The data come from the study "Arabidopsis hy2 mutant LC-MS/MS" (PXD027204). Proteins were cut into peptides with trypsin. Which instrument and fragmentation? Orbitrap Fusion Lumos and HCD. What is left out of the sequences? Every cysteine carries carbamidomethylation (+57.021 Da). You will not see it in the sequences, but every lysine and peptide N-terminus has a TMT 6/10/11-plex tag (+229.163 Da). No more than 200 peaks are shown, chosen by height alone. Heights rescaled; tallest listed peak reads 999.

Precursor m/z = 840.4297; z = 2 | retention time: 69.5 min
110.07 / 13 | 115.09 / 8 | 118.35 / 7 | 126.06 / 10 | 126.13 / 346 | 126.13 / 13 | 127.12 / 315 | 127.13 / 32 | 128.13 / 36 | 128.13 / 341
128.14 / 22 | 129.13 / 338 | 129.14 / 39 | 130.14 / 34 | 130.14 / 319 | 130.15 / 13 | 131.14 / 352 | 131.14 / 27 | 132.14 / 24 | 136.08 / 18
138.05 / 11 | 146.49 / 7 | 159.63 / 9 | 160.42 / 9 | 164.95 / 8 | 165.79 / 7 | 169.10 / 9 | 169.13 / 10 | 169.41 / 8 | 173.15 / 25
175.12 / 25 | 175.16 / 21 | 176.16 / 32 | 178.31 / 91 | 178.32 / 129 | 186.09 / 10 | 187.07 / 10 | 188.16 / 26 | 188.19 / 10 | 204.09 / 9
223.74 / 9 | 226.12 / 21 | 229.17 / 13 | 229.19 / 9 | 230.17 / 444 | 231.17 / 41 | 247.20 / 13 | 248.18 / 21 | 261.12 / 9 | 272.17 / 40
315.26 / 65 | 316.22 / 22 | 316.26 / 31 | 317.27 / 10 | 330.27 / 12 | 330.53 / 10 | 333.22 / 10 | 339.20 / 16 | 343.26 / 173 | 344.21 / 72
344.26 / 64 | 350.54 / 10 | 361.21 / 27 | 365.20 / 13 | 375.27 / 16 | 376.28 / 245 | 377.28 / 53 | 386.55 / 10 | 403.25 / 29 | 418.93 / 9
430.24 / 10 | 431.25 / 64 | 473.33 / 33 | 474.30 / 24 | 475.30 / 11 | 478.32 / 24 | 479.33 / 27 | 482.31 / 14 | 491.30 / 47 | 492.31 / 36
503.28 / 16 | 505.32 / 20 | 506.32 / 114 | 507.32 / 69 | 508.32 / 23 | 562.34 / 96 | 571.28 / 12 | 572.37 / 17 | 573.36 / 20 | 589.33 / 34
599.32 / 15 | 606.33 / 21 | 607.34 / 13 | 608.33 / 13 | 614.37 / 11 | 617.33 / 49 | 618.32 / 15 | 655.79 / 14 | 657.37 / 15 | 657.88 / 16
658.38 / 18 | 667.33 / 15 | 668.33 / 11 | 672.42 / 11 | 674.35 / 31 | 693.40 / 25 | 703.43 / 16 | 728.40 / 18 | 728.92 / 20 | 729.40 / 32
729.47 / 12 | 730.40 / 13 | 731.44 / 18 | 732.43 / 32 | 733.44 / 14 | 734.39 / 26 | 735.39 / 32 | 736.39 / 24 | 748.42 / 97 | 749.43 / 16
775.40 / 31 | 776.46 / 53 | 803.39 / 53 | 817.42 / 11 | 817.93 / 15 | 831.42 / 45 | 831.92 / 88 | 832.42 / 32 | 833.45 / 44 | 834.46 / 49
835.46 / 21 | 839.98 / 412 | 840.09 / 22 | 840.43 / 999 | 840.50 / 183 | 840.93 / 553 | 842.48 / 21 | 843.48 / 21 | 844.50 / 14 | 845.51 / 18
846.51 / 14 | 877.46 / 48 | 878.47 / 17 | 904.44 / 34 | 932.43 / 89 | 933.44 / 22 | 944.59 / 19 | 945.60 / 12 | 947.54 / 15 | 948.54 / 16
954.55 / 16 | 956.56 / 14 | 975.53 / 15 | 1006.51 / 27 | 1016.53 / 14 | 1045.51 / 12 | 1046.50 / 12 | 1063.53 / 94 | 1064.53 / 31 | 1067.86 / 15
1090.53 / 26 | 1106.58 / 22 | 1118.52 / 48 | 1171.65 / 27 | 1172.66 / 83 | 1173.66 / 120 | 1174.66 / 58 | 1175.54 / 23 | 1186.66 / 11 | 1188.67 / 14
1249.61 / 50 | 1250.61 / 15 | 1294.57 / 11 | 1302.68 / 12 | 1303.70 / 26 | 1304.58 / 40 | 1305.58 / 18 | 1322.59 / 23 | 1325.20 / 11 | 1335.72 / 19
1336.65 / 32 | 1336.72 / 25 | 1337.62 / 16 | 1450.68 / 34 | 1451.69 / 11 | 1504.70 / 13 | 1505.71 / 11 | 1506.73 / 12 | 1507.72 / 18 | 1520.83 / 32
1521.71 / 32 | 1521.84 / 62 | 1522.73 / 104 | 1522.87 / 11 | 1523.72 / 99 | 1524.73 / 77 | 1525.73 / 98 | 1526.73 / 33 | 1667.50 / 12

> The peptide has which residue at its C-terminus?
Lysine, written K.

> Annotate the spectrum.
reporter	126.13
reporter	126.13
reporter	127.12
reporter	127.13
reporter	128.13
reporter	128.13
reporter	128.14
reporter	129.13
reporter	129.14
reporter	130.14
reporter	130.14
reporter	130.15
reporter	131.14
reporter	131.14
reporter M+1	132.14
whole tag	230.17
whole tag M+1	231.17
a1	316.22
b1	344.21
y1	376.28
y1 M+1	377.28
a2	403.25
b2	431.25
y2	505.32
y3	562.34
a3	589.33
b3-H2O	599.32
b3	617.33
b4	674.35
y4	748.42
y4 M+1	749.43
a5	775.40
b5	803.39
precursor-H2O++	831.42
precursor-NH3++	831.92
precursor-NH3++ M+1	832.42
precursor++	840.43
precursor++ M+1	840.93
y5	877.46
y5 M+1	878.47
a6	904.44
b6	932.43
b6 M+1	933.44
y6	1006.51
y7-H2O	1045.51
y7	1063.53
y7 M+1	1064.53
b7	1118.52
b8	1175.54
y8	1249.61
y8 M+1	1250.61
b9	1304.58
b9 M+1	1305.58
y9	1336.65

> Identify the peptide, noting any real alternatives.
* NSWGEEWGEK, probability 99%
Likely co-fragmented peptide: LYPQIVQDDK, charge 2, m/z 838.99; its peaks: y2 491.30, b2 506.32, y3 606.33, y4 734.39, y5 833.45, y8 1171.65, b8 1186.66